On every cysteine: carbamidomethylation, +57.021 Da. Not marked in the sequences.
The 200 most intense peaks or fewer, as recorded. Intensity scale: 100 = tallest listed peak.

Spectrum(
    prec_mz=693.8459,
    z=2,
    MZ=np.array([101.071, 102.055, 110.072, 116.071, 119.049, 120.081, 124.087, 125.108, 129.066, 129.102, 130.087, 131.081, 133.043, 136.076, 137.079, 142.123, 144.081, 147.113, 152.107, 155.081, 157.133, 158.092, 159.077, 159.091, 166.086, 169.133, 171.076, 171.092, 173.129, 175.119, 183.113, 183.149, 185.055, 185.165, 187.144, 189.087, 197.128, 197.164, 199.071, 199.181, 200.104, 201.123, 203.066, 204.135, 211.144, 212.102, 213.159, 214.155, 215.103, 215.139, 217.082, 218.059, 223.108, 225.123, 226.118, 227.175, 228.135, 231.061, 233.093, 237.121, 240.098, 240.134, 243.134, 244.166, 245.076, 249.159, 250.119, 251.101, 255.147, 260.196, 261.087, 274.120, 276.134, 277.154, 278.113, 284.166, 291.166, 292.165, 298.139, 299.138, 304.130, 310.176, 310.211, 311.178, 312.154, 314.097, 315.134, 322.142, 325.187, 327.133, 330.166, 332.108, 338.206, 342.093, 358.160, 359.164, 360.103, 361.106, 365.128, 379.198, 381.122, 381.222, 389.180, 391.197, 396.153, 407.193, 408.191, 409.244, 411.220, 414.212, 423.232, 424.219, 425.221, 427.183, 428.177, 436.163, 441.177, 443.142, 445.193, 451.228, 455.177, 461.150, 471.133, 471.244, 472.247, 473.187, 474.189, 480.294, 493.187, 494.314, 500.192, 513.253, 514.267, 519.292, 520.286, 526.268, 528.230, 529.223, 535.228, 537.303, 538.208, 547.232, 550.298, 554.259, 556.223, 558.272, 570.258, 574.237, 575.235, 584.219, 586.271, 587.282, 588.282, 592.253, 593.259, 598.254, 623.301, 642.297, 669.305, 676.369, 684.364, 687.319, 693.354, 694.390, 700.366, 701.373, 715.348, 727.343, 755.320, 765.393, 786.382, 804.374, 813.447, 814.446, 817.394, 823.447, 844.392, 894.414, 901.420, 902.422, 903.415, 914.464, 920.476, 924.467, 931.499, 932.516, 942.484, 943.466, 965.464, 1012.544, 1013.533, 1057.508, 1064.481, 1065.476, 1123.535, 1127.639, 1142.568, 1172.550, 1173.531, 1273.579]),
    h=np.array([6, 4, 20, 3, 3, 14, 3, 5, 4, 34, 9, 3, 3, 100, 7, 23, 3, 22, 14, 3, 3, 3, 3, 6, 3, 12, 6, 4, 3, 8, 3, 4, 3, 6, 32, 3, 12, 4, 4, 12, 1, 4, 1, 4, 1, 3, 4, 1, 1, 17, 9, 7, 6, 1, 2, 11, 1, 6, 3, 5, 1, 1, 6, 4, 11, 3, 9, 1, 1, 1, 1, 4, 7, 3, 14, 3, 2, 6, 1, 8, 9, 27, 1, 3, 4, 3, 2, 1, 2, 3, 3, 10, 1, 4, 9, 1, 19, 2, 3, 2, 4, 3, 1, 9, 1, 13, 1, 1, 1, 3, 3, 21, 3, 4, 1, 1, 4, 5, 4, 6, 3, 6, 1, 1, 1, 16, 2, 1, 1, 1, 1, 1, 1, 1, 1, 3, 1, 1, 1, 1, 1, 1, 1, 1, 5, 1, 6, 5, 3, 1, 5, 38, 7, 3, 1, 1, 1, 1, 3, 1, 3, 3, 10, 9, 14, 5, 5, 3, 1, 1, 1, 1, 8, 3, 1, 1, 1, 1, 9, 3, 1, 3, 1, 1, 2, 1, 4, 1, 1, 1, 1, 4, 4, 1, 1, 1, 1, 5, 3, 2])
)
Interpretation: LTDDELIYNYK, 0.99
PTMs: none | Molecular formula: C63H95N13O22 | Monoisotopic mass: 1385.6715 Da | Mass error: +4.2 ppm | Backbone bonds with an ion: 9 of 10 | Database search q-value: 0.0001 | From protein: Glutamate synthase [NADH] (en(am)-2, V5IN94)
Identified fragments: {"102.055": "Imm-E", "129.102": "y_1-H2O", "130.087": "y_1-NH3", "136.076": "Imm-Y", "137.079": "Imm-Y isotope", "147.113": "y_1", "187.144": "a_2", "189.087": "TD-CO internal", "197.128": "b_2-H2O", "199.071": "TD-H2O internal", "199.181": "LI-CO internal", "203.066": "DD-CO internal", "215.139": "b_2", "217.082": "TD internal", "225.123": "EL-H2O internal", "227.175": "LI internal", "231.061": "DD internal", "243.134": "EL internal", "245.076": "DE internal", "249.159": "IY-CO internal", "250.119": "YN-CO internal", "277.154": "IY internal", "278.113": "YN internal", "292.165": "y_2-H2O", "310.176": "y_2", "311.178": "y_2 isotope", "312.154": "b_3-H2O", "314.097": "TDD-H2O internal", "330.166": "b_3", "332.108": "TDD internal", "342.093": "DDE-H2O internal", "358.160": "DEL internal", "359.164": "DEL internal isotope", "360.103": "DDE internal", "361.106": "DDE internal isotope", "391.197": "IYN internal", "407.193": "y_3-NH3", "424.219": "y_3", "425.221": "y_3 isotope", "427.183": "b_4-H2O", "441.177": "YNY internal", "445.193": "b_4", "461.150": "TDDE internal", "471.244": "DELI internal", "473.187": "DDEL internal", "474.189": "DDEL internal isotope", "554.259": "IYNY internal", "556.223": "b_5-H2O", "570.258": "y_4-NH3", "574.237": "b_5", "575.235": "b_5 isotope", "587.282": "y_4", "588.282": "y_4 isotope", "669.305": "b_6-H2O", "687.319": "b_6", "700.366": "y_5", "701.373": "y_5 isotope", "813.447": "y_6", "814.446": "y_6 isotope", "942.484": "y_7", "1172.550": "y_9"}

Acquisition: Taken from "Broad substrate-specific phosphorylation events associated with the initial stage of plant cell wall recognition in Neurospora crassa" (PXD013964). Species sampled: Neurospora crassa. Peptides were produced with trypsin as the protease. Measured on Q Exactive.